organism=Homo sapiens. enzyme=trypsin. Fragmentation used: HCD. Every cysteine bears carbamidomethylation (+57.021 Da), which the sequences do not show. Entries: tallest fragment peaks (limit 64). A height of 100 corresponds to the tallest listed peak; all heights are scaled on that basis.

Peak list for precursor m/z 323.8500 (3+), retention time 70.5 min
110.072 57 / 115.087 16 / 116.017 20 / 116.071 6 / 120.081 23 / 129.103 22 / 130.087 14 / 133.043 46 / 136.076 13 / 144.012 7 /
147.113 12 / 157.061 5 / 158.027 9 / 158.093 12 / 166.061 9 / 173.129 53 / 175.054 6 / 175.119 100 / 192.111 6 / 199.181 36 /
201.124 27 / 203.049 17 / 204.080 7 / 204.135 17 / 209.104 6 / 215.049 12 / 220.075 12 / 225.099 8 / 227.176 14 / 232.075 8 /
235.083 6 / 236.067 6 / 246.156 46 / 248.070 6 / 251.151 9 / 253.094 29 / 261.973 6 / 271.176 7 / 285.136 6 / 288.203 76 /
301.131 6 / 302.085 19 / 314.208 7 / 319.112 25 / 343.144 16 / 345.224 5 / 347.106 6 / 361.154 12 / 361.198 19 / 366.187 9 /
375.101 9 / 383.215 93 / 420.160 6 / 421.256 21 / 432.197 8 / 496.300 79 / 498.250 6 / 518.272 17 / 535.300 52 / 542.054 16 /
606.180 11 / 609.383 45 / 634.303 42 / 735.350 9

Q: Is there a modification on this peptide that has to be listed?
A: No modification to report.

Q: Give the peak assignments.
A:
* 175.119 = y(1)
* 246.156 = y(2)
* 383.215 = y(3)
* 192.111 = y(3)++
* 496.300 = y(4)
* 609.383 = y(5)
* 248.070 = b(2)
* 361.154 = b(3)
* 158.093 = y(1)-NH3
* 366.187 = y(3)-NH3
* 343.144 = b(3)-H2O
* 133.043 = a(1)
* 220.075 = a(2)
* 173.129 = SL-CO internal
* 199.181 = LL-CO internal
* 201.124 = SL internal
* 209.104 = HA internal
* 227.176 = LL internal
* 251.151 = LH internal
* 314.208 = SLL internal
* 110.072 = imm(H)

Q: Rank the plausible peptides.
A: {"CSLLLHAR": "99%"}